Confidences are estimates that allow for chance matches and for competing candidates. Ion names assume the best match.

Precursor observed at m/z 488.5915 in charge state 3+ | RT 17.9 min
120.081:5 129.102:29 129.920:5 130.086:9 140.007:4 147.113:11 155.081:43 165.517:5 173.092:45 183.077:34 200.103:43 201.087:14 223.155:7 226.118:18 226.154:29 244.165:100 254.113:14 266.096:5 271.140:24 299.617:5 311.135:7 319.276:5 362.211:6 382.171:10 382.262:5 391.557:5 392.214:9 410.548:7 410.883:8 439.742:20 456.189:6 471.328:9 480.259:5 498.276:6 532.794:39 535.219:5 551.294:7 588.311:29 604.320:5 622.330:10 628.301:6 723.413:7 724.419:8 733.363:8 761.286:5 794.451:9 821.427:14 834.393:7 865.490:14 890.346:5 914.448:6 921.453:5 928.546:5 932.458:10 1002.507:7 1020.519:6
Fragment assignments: y1+ +K 147.113, y2+ +P 244.165, y4+ +KV 471.328, y6+ +HD 723.413, y6++ 362.211, y7+ +A 794.451, y8+ +A 865.490, y10++ +AQ 532.794, b2+ +EA 201.087, y1-H2O+ 129.102, y1-NH3+ 130.086, y2-H2O+ 226.154, y11-NH3++ 588.311, b2-H2O+ 183.077, b3-H2O+ 254.113, b4-H2O+ 382.171, a2+ 173.092, internal-AQ 200.103, internal-AAQ 271.140, internal-HDKV 480.259
Peptide call: EAAQAQAAHDKVPK
Confidence: confident
Modified residues: none
Formula: C62H102N20O21
Bonds covered: 8 of 13
Protein match: Protein SPIRAL1-like 1 (Mp_4g11160, A0AAF6B8Q2)
Position in protein: 53-66
Stretches of unproven order: E1-A2, A3-Q4, A5-Q6, H9-D10, K11-V12

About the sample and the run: The sample material stems from Marchantia polymorpha. Proteins were cut into peptides with trypsin. How were the spectra acquired? On Orbitrap Exploris 480, using HCD.